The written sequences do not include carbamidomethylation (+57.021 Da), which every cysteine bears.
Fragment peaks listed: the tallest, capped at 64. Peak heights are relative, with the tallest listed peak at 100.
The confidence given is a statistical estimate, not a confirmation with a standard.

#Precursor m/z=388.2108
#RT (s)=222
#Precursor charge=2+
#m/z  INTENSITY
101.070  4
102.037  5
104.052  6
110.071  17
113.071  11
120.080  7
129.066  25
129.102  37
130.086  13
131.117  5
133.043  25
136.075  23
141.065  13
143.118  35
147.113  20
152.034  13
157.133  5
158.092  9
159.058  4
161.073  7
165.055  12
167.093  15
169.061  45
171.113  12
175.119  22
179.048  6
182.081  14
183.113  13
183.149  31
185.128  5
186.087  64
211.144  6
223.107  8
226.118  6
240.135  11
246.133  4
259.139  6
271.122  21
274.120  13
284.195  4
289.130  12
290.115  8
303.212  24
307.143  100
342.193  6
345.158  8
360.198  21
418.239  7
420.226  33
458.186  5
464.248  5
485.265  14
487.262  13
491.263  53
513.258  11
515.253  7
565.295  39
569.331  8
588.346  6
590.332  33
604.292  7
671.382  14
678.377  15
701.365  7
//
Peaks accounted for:
147.11	y(1) +K
307.14	y(2) +C
420.23	y(3) +L
491.26	y(4) +A
246.13	y(4)²⁺
590.33	y(5) +V
186.09	b(2) +GQ
129.10	y(1)-H2O
130.09	y(1)-NH3
289.13	y(2)-H2O
290.12	y(2)-NH3
701.37	y(6)-NH3
169.06	b(2)-NH3
158.09	a(2)
284.20	int(VAL)
345.16	int(ALC)
101.07	Q immonium
133.04	C(cam) immonium
Interpretation: GQVALCK (almost certain)
Modifications: only the fixed ones
Theoretical neutral mass: 774.4058 Da
Mass error: +1.6 ppm
Share of listed intensity explained: 45%
Bond coverage: 5 of 6
Measured neutral mass: 774.407 Da
Order not fixed by the main ion series: G1-Q2

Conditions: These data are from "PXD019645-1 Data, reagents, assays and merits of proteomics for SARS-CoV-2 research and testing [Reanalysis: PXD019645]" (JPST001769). The digestion used trypsin. Run on Orbitrap Fusion Lumos.